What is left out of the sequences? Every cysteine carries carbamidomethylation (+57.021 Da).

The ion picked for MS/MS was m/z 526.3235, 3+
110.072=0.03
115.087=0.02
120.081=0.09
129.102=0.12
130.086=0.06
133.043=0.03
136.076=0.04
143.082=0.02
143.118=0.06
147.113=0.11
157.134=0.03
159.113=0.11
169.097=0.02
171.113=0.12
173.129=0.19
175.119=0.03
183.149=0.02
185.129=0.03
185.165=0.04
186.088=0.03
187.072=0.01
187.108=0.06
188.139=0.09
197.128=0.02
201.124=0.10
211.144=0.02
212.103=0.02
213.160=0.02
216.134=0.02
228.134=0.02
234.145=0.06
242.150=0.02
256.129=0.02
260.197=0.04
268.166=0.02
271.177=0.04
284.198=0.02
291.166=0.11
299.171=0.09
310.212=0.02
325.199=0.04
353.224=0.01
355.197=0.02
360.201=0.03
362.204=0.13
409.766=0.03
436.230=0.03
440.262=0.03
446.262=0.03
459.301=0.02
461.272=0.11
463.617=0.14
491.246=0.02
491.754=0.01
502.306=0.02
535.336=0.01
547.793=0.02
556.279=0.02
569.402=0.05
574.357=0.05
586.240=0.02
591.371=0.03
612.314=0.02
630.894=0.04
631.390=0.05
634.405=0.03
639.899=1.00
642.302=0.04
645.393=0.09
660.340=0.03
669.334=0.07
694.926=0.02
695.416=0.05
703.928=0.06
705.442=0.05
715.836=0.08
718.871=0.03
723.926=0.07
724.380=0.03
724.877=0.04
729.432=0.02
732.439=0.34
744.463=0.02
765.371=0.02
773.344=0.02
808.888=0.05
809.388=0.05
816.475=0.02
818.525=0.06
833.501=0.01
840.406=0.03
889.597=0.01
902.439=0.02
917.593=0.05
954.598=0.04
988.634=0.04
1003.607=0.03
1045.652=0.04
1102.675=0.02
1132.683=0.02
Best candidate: LGQPARPLVAIVAGSK, probability 0.99
Molecular formula: C71H125N21O19
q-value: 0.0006
Neutral mass: 1575.949 Da
Cleavage: one end was not made by the enzyme
Order taken from the database: A5-R6, P7-L8
Matched peaks:
639.899,y13(2+)
732.439,y15(2+)
362.204,y4
171.113,b2
129.102,y1-H2O
147.113,y1
291.166,y3
461.272,y5
299.171,b3
645.393,y7
723.926,y15-NH3(2+)
143.118,a2
130.086,y1-NH3
703.928,y14(2+)
234.145,y2
574.357,y6
631.390,y13-NH3(2+)
695.416,y14-NH3(2+)
954.598,y10
271.177,a3
325.199,internal PAR
185.165,internal LV-CO
630.894,y13-H2O(2+)
591.371,y12(2+)
185.129,internal AI
157.134,internal AI-CO
1003.607,b10
634.405,internal PARPLV
186.088,internal GQ
816.475,b8-NH3
213.160,internal LV
183.149,internal PL-CO
310.212,internal PLV
211.144,internal PL
169.097,internal PA
216.134,y2-H2O
744.463,y8
284.198,internal LVA
694.926,y14-H2O(2+)
502.306,b10(2+)
228.134,internal VAG
833.501,b8
535.336,internal PARPL

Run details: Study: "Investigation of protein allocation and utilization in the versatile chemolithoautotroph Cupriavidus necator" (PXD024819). Taxonomy: Cupriavidus necator H16. The sample: strain: H16 (DSM 428); genome: GCA_000009285.2; material: whole cells; setting: chemostat steady state; medium: minimal medium, ammonium limitation (fructose carbon source); dilution rate: 0.20 per hour. The proteins underwent trypsin digestion. MS2 spectra: HCD, acquired on Q Exactive HF.